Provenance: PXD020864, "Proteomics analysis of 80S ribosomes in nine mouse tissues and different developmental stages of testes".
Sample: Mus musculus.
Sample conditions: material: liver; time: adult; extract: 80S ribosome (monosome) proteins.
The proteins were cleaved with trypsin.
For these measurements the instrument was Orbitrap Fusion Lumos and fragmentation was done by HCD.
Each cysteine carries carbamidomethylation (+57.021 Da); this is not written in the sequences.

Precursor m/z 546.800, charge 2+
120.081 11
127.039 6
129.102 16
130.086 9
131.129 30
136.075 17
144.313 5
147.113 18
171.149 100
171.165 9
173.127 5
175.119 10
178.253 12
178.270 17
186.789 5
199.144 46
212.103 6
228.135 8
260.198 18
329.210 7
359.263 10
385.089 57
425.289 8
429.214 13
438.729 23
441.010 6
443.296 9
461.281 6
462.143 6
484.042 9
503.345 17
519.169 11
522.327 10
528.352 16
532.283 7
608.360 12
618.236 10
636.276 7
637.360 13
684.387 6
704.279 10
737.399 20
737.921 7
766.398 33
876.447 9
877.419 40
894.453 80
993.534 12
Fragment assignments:
147.113 → y1 +K
260.198 → y2 +L
359.263 → y3 +V
522.327 → y4 +Y
637.360 → y5 +D
766.398 → y6 +E
894.453 → y7 +Q
993.534 → y8 +V
199.144 → b2 +VV
129.102 → y1-18
130.086 → y1-17
876.447 → y7-18
877.419 → y7-17
438.729 → y7-18(2+)
171.149 → a2
228.135 → int. VQ
136.075 → Imm-Y
Rank 1: VVQEDYVLK, secure, 99%
Mods: none
Calculated mass: 1091.5863 Da
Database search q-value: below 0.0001
Protein match: 7-alpha-hydroxycholest-4-en-3-one 12-alpha-hydroxylase (Cyp8b1, O88962)
Position in protein: 358-366
Stretches of unproven order: none